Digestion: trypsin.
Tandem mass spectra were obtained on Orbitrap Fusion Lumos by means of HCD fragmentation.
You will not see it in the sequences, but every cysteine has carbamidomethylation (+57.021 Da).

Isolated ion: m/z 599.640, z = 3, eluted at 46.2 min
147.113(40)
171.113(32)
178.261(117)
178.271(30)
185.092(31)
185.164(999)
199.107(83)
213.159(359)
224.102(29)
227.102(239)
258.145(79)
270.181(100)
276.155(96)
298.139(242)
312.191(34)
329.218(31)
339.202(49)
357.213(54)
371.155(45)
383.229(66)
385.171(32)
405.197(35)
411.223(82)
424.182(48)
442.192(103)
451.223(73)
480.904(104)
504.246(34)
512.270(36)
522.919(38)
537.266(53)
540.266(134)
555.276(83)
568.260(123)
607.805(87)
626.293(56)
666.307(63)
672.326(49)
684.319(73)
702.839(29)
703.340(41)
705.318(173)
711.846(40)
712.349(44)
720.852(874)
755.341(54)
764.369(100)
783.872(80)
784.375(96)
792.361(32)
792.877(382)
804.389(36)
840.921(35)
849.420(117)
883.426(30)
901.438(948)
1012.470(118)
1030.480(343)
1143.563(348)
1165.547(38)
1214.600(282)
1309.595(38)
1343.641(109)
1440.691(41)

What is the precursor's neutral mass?
In daltons, 1795.898, from (m/z − 1.00728) × 3.

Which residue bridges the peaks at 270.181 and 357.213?
The gap amounts to 87.032; the matching residue is serine (S) at residue mass 87.032.

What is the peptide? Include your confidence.
* VLGSPEALEPVHYEEK - confident

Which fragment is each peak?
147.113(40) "y1"
171.113(32) "internal-LG"
178.261(117) "unassigned"
178.271(30) "unassigned"
185.092(31) "internal-SP"
185.164(999) "a2"
199.107(83) "internal-PE-CO"
213.159(359) "b2"
224.102(29) "unassigned"
227.102(239) "internal-PE"
258.145(79) "y2-H2O"
270.181(100) "b3"
276.155(96) "y2"
298.139(242) "internal-PEA"
312.191(34) "unassigned"
329.218(31) "a4"
339.202(49) "b4-H2O"
357.213(54) "b4"
371.155(45) "internal-GSPE"
383.229(66) "unassigned"
385.171(32) "internal-SPEA"
405.197(35) "y3"
411.223(82) "internal-PEAL"
424.182(48) "unassigned"
442.192(103) "unassigned"
451.223(73) "y7++"
480.904(104) "unassigned"
504.246(34) "unassigned"
512.270(36) "unassigned"
522.919(38) "unassigned"
537.266(53) "unassigned"
540.266(134) "internal-PEALE"
555.276(83) "unassigned"
568.260(123) "y4"
607.805(87) "y10++"
626.293(56) "internal-PVHYE"
666.307(63) "unassigned"
672.326(49) "y11++"
684.319(73) "unassigned"
702.839(29) "unassigned"
703.340(41) "unassigned"
705.318(173) "y5"
711.846(40) "y12-H2O++"
712.349(44) "y12-H2O++ 13C"
720.852(874) "y12++"
755.341(54) "unassigned"
764.369(100) "y13++"
783.872(80) "y14-H2O++"
784.375(96) "y14-H2O++ 13C"
792.361(32) "unassigned"
792.877(382) "y14++"
804.389(36) "y6"
840.921(35) "unassigned"
849.420(117) "y15++"
883.426(30) "y7-H2O"
901.438(948) "y7"
1012.470(118) "y8-H2O"
1030.480(343) "y8"
1143.563(348) "y9"
1165.547(38) "unassigned"
1214.600(282) "y10"
1309.595(38) "unassigned"
1343.641(109) "y11"
1440.691(41) "y12"

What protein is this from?
Amine oxidase (MAOB, A0A096P0S6, Papio anubis), residues 363 to 378.